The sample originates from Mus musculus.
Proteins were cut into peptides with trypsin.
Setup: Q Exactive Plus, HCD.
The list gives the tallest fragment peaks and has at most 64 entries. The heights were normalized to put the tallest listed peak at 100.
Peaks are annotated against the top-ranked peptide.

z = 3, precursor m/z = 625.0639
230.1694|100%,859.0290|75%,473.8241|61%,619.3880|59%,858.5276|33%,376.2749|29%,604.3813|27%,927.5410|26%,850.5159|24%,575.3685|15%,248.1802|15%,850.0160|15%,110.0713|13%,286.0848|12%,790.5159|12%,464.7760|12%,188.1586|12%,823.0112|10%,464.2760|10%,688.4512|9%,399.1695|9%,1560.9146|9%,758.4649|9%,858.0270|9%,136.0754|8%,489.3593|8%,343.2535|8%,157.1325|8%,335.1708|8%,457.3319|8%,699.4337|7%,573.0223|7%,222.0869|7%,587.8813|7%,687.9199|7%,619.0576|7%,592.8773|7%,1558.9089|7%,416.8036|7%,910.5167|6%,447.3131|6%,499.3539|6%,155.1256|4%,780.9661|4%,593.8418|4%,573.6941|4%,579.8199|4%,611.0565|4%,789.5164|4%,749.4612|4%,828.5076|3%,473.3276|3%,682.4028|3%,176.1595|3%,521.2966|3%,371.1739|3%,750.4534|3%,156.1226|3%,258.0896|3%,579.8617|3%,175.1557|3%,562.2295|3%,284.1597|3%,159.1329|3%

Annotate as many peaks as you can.
376.2749 = y1 +K(tmt) | 416.8036 = y3++ +VK(tmt) | 473.8241 = y4++ +N | 587.8813 = y6++ +ID | 687.9199 = y8++ +AE | 343.2535 = b1 +(tmt)-L | 499.3539 = b2 +R | 699.4337 = b4 +AE | 927.5410 = b6 +ID | 464.2760 = b6++ | 521.2966 = b7++ +N | 749.4612 = b9++ +VK(tmt) | 682.4028 = b4-NH3 | 910.5167 = b6-NH3 | 619.0576 = prec-H2O+++ | 619.3880 = prec-NH3+++ | 230.1694 = whole tag

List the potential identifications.
(tmt)-LRAEIDNVK(tmt)K(tmt) (confidence 99%)

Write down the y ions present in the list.
y1, y3, y4, y6 and y8.

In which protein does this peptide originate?
Keratin, type II cytoskeletal 5 (KRT5, P13647, Homo sapiens), residues 396 to 405.